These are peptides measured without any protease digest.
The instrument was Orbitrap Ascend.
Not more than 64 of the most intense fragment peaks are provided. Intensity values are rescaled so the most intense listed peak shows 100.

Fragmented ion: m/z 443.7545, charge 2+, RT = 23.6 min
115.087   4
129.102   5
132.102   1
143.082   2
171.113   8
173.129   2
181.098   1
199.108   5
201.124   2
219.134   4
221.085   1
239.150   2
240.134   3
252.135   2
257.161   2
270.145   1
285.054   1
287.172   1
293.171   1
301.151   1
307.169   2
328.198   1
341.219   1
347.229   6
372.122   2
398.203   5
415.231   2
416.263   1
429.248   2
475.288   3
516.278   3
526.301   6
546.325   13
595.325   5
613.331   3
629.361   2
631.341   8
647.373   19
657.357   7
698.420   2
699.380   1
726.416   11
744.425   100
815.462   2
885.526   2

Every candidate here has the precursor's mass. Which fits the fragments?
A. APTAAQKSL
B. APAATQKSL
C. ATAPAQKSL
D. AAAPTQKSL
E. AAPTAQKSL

The answer is E, AAPTAQKSL. Match counts for b and y ions: 7 for A, 7 for B, 6 for C, 7 for D and 10 for E.

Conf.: 0.99
Assigned peaks: y7 at 744.425 | y6 at 647.373 | y5 at 546.325 | y7-H2O at 726.416 | int(PT-CO) at 171.113 | y3 at 347.229 | int(PTAQK) at 526.301 | int(PTAQ) at 398.203 | int(PT) at 199.108 | a2 at 115.087 | y2 at 219.134 | int(PTAQKS) at 613.331 | b3 at 240.134 | y4 at 475.288 | y2-H2O at 201.124 | int(AQKS) at 415.231 | y6-H2O at 629.361 | y8 at 815.462 | int(APT-H2O) at 252.135 | int(TAQK) at 429.248 | int(QK) at 257.161 | b2 at 143.082 | y1 at 132.102 | int(AQK) at 328.198 | int(APT) at 270.145 | int(PT-H2O) at 181.098 | int(TAQ) at 301.151